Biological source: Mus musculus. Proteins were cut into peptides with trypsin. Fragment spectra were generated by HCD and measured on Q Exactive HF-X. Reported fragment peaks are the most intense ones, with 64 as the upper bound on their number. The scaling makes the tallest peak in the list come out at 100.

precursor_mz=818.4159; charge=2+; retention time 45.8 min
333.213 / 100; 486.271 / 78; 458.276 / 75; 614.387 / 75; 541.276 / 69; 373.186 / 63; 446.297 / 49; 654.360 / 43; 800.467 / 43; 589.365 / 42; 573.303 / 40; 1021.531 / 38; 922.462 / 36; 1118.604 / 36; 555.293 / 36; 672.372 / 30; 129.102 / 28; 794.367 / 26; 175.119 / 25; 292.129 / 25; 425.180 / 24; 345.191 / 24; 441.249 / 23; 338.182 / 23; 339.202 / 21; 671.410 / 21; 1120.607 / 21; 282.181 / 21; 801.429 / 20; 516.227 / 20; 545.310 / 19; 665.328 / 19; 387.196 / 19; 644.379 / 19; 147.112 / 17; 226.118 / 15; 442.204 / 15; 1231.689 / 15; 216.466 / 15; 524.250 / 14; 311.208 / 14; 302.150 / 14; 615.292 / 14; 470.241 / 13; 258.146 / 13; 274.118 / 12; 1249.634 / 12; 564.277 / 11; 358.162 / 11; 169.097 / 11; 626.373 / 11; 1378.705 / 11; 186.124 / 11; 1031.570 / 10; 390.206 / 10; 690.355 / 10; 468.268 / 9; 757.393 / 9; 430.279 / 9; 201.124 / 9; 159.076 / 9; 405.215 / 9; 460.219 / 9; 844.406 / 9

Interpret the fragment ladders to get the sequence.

For precursor m/z 818.4159 and charge 2+: neutral mass 1634.817 Da.

y series, C-terminal residue first, counted from water plus a proton (19.018):
y1 175.119: +156.101 = R
y2 338.182: +163.063 = Y
y4 564.277: +226.095 = a mass that would fit E + P
y5 665.328: +101.051 = T
y6 794.367: +129.039 = E
y7 922.462: +128.095 = K
y8 1021.531: +99.069 = V
y9 1120.607: +99.076 = V
y10 1249.634: +129.027 = E
How far from the last y ion to MH+? 386.19 = residues left unassigned

Take a proton (1.007) as the start and read the b series from the N-terminus:
b2 159.076: +158.069 = a mass that would fit A + S, or G + T
b3 258.146: +99.070 = V
b5 516.227: +258.081 = tentatively E + E
b6 615.292: +99.065 = V

Given the precursor mass, the b ion at 258.146 and the y ion at 1249.634 break bonds that are 129.05 apart: E

These singly charged ions give only part of the sequence: {158.069}VEEVVKET{226.095}YR.

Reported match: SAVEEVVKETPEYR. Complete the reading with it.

158.069: SA, 158.069 by calculation
226.095: PE, 226.095 by calculation
Whole peptide: calculated 1634.815 Da, measured 1634.817.

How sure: almost certain, 99%
Peak labels: y8 at 1021.531, y7 at 922.462, y6 at 794.367, y1 at 175.119, y2 at 338.182, y9 at 1120.607, b5 at 516.227, y5 at 665.328, b6 at 615.292, b3 at 258.146, y10 at 1249.634, y4 at 564.277, y11 at 1378.705, b2 at 159.076
Likely interfering peptide: GFSLLSAEDKEALKK (2+), giving y1 at 147.112, b3 at 292.129, b4 at 405.215, y9 at 1031.570, y10 at 1118.604, y11 at 1231.689